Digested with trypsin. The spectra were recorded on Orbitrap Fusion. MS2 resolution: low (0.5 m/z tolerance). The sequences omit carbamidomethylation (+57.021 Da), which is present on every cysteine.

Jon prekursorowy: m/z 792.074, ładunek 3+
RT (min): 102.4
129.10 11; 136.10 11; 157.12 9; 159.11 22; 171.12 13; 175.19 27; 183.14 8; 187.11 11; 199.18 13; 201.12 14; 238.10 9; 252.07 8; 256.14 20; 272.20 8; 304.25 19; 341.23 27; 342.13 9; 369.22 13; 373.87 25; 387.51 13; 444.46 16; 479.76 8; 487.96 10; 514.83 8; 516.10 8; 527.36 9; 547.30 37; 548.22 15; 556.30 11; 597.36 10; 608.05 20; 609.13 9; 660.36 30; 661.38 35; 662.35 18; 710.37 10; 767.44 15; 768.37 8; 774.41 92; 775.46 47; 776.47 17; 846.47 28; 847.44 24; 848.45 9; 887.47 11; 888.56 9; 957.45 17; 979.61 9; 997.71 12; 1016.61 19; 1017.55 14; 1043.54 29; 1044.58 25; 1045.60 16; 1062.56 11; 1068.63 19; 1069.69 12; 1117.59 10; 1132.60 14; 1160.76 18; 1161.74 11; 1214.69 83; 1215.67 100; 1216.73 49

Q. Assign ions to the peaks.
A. Imm-W 159.11, y1 175.19, y2 or b2 304.25, b7^2 444.46, b8^2 487.96, y5 547.30, y5 13C 548.22, y11^2 608.05, y6 660.36, b5 661.38, b5 13C 662.35, b6 774.41, b6 13C 775.46, y7 846.47, b7 887.47, y18^2 979.61, y9 1016.61, y9 13C 1017.55, b9-H2O 1043.54, y10 1117.59, b10 1160.76, b10 13C 1161.74, y11 1214.69

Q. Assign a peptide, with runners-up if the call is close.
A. {"M[Oxidation]RIEDLISSVPTGLWIGGEER": "99%"}

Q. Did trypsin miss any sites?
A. 1, namely after R2.

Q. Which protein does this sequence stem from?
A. Succinate semialdehyde dehydrogenase (MSMEI_5386, I7G7Z8), residues 1 to 21.